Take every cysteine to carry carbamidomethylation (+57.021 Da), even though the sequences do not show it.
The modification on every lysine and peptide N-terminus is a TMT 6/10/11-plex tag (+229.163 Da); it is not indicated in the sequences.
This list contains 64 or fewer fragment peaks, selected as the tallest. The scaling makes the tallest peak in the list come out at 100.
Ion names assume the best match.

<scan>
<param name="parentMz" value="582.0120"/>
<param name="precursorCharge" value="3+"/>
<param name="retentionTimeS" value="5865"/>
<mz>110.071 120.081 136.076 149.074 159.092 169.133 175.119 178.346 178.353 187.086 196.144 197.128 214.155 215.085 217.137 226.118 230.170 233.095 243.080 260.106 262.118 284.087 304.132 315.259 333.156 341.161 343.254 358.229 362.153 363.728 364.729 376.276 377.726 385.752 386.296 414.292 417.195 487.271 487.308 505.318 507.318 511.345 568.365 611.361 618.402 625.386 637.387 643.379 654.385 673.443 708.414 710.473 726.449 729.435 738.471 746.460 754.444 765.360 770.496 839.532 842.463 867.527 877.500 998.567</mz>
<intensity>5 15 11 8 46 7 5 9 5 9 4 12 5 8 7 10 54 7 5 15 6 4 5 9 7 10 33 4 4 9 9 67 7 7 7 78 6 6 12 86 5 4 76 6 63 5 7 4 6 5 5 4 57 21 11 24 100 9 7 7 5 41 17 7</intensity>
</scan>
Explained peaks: 159.092 (imm. W); 226.118 (int APG); 230.170 (intact tag); 260.106 (int MQ); 315.259 (a1); 341.161 (int PGW); 343.254 (b1); 364.729 (y4-H2O++); 376.276 (y1); 386.296 (a2); 414.292 (b2); 487.308 (y2-H2O); 505.318 (y2); 511.345 (b3); 568.365 (b4); 618.402 (y3); 726.449 (a5); 729.435 (y4-NH3); 746.460 (y4); 754.444 (b5); 839.532 (a6); 867.527 (b6); 877.500 (y5); 998.567 (b7)
Possible sequences:
1) LAPGWLMQLEK - 99%
Precursor mass error: -1.0 ppm
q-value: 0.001

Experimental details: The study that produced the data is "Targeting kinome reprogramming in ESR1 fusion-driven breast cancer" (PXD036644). The study covers Homo sapiens and Mus musculus. Sample details: material: patient-derived xenograft tumor; clinical group: ER-positive breast cancer; fraction: 05. Peptides were produced with trypsin as the protease. Acquired on LTQ Orbitrap with HCD.